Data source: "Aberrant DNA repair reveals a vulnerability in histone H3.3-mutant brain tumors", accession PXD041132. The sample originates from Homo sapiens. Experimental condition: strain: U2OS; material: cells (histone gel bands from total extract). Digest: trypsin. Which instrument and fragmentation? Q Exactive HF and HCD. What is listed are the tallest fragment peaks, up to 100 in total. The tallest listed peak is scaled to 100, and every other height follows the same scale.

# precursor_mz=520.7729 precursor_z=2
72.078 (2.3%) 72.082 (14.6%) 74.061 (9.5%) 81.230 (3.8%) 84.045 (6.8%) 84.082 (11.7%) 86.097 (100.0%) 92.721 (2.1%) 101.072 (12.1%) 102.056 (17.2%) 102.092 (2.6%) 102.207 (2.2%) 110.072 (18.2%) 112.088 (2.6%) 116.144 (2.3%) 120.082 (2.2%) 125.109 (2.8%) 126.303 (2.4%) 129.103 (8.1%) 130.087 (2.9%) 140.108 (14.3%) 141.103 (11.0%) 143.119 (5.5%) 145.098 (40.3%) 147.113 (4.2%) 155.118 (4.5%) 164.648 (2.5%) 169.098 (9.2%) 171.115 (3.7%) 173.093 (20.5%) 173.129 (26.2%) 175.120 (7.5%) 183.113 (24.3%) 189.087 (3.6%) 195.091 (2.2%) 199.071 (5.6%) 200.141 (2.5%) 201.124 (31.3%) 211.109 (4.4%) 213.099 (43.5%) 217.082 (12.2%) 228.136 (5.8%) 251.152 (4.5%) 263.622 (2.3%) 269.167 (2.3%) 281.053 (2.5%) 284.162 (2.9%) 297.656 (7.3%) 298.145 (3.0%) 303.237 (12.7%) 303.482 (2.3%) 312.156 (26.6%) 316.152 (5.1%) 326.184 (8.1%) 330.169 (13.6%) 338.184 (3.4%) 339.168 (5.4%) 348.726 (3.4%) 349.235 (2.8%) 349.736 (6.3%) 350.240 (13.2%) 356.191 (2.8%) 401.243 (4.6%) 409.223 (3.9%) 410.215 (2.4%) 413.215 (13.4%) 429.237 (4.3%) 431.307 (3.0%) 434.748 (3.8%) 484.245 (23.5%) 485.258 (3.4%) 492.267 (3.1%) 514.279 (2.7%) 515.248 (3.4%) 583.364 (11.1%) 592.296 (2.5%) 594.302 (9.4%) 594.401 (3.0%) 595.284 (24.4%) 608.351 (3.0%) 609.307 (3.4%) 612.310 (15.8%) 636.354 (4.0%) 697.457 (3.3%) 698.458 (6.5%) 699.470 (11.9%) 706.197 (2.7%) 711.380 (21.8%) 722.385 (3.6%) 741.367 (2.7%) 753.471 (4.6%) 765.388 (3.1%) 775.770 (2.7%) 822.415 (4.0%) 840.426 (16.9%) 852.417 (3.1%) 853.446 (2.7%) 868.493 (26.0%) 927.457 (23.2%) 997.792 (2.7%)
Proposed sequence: LSEVQASLHG [99%]
Explained intensity: 60%
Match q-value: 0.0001
Measured neutral mass: 1039.531 Da
Order taken from the database: H9-G10
Peak identities: 72.082 = imm. V | 84.045 = imm. E-H2O | 86.097 = imm. L/I | 101.072 = imm. Q | 102.056 = imm. E | 110.072 = imm. H | 173.129 = a2 | 183.113 = b2-H2O | 189.087 = int. SE-CO | 199.071 = int. SE-H2O | 200.141 = int. VQ-CO | 201.124 = b2 | 213.099 = y2 | 217.082 = int. SE | 228.136 = int. VQ | 251.152 = int. LH | 297.656 = y6-H2O²⁺ | 298.145 = y6-NH3²⁺ | 312.156 = b3-H2O | 316.152 = int. SEV | 326.184 = y3 | 330.169 = b3 | 338.184 = int. SLH | 356.191 = y7²⁺ | 401.243 = a4 | 409.223 = int. ASLH | 413.215 = y4 | 429.237 = b4 | 484.245 = y5 | 594.302 = y6-H2O | 595.284 = y6-NH3 | 612.310 = y6 | 711.380 = y7 | 822.415 = y8-H2O | 840.426 = y8 | 927.457 = y9